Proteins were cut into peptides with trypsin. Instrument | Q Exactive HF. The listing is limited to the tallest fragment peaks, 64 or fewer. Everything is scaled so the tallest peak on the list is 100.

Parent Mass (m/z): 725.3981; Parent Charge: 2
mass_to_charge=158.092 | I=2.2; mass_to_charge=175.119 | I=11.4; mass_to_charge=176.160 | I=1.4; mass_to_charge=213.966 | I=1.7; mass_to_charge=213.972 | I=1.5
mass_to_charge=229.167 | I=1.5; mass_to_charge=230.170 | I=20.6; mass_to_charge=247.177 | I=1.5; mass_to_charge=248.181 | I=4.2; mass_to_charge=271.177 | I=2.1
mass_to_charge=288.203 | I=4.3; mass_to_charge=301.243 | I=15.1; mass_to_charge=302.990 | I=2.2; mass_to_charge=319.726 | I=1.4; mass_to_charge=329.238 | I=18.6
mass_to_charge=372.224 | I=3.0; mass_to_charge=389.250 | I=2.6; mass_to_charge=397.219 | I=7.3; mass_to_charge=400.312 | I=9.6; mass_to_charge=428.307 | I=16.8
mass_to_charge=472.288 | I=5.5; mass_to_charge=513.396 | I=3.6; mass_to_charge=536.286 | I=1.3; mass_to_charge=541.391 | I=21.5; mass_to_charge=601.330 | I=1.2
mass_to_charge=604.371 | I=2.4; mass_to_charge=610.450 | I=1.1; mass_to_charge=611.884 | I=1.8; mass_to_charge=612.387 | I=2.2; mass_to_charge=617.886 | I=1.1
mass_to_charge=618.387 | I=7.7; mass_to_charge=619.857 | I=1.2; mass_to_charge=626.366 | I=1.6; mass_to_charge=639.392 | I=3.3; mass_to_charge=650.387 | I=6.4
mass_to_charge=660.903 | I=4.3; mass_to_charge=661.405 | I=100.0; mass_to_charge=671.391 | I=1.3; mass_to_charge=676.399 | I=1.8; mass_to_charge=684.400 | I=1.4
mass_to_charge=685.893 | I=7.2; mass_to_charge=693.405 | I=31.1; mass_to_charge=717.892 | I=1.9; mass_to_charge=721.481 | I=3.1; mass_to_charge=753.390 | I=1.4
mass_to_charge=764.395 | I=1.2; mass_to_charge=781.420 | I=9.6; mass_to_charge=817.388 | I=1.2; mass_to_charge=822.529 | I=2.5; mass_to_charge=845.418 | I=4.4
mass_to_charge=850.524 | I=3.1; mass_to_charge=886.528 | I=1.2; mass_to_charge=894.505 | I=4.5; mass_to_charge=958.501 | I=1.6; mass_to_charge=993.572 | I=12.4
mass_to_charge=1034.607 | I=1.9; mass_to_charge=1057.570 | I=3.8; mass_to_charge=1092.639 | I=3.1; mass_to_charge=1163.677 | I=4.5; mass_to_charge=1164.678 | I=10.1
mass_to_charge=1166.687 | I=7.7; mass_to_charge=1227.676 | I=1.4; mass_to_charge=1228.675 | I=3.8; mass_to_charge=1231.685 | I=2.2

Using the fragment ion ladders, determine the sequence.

The neutral mass is 1448.782 Da for the 2+ precursor at m/z 725.3981.

Reading the y ions from the C-terminus, with water plus a proton (19.018) as the start:
y1 175.119: +156.101 = R
y2 288.203: +113.084 = L/I
y3 389.250: +101.047 = T
y4 536.286: +147.036 = M(+15.99)
From the last y ion up to MH+: 913.50 = a gap, not read here

b ions, from the N-terminus, starting at a proton (1.007):
b1 329.238: +328.231 = V with the terminal +229.16
b2 428.307: +99.069 = V
b3 541.391: +113.084 = L/I

Joining the ladders at b 541.391 and y 536.286: 373.12 = a gap, not read here

Putting the steps together: (tmt)-VVL[373.12 Da]M(ox)TLR. This is not a full sequence. I and L are not distinguished.

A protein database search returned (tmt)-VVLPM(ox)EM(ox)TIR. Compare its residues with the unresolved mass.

PM(ox)E weighs 373.131, for the gap of 373.12.
Its calculated mass is 1448.793 Da, and the precursor gives 1448.782.

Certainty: 99%
Matched peaks:
m/z 158.092: y1-NH3
m/z 175.119: y1
m/z 230.170: cleaved tag
m/z 271.177: y2-NH3
m/z 288.203: y2
m/z 301.243: a1
m/z 329.238: b1
m/z 372.224: y3-NH3
m/z 389.250: y3
m/z 400.312: a2
m/z 428.307: b2
m/z 472.288: y4-CH4SO
m/z 513.396: a3
m/z 536.286: y4
m/z 541.391: b3
m/z 601.330: y5-CH4SO
m/z 693.405: p-CH4SO++
m/z 721.481: b5-CH4SO
m/z 845.418: y7-CH4SO
m/z 850.524: b6-CH4SO
m/z 958.501: y8-CH4SO
m/z 1057.570: y9-CH4SO